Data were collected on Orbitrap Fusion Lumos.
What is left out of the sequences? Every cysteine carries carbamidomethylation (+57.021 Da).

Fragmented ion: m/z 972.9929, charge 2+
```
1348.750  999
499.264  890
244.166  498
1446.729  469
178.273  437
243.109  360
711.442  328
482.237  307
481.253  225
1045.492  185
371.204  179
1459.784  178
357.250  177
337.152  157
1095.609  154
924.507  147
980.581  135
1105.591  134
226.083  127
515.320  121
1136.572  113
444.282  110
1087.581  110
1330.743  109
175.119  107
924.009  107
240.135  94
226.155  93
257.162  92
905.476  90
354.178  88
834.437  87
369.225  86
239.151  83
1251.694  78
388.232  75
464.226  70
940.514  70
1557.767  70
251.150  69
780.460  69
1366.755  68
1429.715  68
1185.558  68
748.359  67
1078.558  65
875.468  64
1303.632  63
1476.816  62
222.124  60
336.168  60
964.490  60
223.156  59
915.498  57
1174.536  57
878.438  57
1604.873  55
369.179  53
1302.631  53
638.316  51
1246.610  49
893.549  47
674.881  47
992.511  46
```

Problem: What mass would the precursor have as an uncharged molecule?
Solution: 1943.971 Da; that is (m/z − 1.00728) times 2.

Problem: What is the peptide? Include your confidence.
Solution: NQKQPGVDSLS(+79.97)PVASLPK - almost certain

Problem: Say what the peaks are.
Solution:
b2-NH3: 226.083
y2-H2O: 226.155
b2: 243.109
y2: 244.166
internal-QK: 257.162
b3-NH3: 354.178
y3: 357.250
internal-PGVD: 369.179
b3: 371.204
y4: 444.282
b4-H2O: 481.253
b4-NH3: 482.237
b4: 499.264
y5: 515.320
y12-NH3^2+: 638.316
y14-H3PO4^2+: 674.881
y7: 711.442
y8-H3PO4: 780.460
y8: 878.438
y9-H3PO4: 893.549
prec-H3PO4^2+: 924.009
prec-H3PO4^2+ isotope: 924.507
prec-NH3^2+: 964.490
y10-H3PO4: 980.581
y10: 1078.558
y11-H3PO4: 1095.609
b11-H3PO4: 1136.572
y13-H3PO4: 1251.694
y14-H3PO4: 1348.750
y14: 1446.729
y15-H3PO4: 1476.816
y15-NH3: 1557.767

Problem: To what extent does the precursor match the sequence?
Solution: m/z (calc) = 972.9932; error = -0.3 ppm.